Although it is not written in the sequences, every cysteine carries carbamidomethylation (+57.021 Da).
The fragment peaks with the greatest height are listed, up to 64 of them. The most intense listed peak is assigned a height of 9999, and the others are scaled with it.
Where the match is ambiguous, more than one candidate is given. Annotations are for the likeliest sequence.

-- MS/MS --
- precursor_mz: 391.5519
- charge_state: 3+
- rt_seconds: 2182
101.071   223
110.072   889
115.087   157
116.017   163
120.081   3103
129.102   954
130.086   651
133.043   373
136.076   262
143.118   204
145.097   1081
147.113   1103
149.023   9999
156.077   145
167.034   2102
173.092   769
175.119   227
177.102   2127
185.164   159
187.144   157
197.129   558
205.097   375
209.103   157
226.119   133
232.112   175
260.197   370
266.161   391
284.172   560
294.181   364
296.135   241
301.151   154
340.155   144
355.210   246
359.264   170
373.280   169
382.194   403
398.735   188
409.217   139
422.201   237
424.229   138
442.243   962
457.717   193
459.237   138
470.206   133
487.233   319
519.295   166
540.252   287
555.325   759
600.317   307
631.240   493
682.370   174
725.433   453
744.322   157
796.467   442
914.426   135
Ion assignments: 110.07 is H immonium; 120.08 is F immonium; 129.10 is y(1)-18; 130.09 is y(1)-17; 147.11 is y(1); 177.10 is a(2); 205.10 is b(2); 266.16 is y(2)-18; 284.17 is y(2); 296.14 is internal SAH; 301.15 is internal TAAG; 355.21 is y(3); 398.74 is y(8)^2+; 409.22 is internal LSAH; 424.23 is y(4)-18; 442.24 is y(4); 487.23 is b(6)-18; 555.33 is y(5); 600.32 is b(7)-18; 725.43 is y(7); 796.47 is y(8)
Peptide call: GFTAAGILSAHK (firm, 99%)
Modified residues: none; Precursor mass error: -0.9 ppm; Intensity explained: 41%; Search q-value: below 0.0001; Taxon: Homo sapiens; Neutral mass: 1171.634 Da

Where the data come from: Sample species: Homo sapiens. Recorded for this sample: strain: U2OS; material: cells. Proteins were subjected to digestion with trypsin. Note that the instrument was Q Exactive.